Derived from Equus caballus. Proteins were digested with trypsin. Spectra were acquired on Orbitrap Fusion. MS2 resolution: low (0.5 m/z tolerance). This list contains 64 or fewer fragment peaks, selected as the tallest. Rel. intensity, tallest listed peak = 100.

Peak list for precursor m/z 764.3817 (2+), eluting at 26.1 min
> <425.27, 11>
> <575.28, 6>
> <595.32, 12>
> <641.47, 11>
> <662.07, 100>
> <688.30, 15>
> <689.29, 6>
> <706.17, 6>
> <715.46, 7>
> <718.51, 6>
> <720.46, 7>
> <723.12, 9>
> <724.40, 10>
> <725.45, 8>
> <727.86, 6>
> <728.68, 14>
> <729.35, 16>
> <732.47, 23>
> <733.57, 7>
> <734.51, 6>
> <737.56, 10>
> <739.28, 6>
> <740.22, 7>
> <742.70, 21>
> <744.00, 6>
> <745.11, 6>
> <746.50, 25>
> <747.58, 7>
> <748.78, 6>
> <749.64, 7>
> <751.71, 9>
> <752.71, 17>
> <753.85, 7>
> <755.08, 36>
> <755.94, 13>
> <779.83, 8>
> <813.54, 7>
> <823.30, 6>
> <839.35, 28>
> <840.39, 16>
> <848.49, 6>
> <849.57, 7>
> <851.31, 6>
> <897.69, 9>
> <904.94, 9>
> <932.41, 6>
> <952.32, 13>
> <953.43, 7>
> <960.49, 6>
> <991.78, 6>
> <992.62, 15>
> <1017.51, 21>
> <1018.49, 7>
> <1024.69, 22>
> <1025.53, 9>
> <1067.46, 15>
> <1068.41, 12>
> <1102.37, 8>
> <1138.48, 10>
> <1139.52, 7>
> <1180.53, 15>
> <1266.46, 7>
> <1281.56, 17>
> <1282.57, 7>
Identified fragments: 813.54 y8 | 960.49 y9 | 1017.51 y10 | 1180.53 y11 | 1281.56 y12 | 641.47 y12²⁺ | 724.40 y7-H2O | 1266.46 b12-H2O | 755.08 p-H2O²⁺ | 1018.49 y10 13C | 1282.57 y12 13C
Ranking:
1. M[Oxidation]VTYGM[Oxidation]ANLLTGPK, 0.90
Mods: oxidation on M1 and oxidation on M6; Molecular formula: C66H110N16O21S2; Calculated monoisotopic mass: 1526.7473 Da; Error: +1.0 ppm; Intensity explained: 18%; Bond coverage: 5 of 13; Taxon: Equus caballus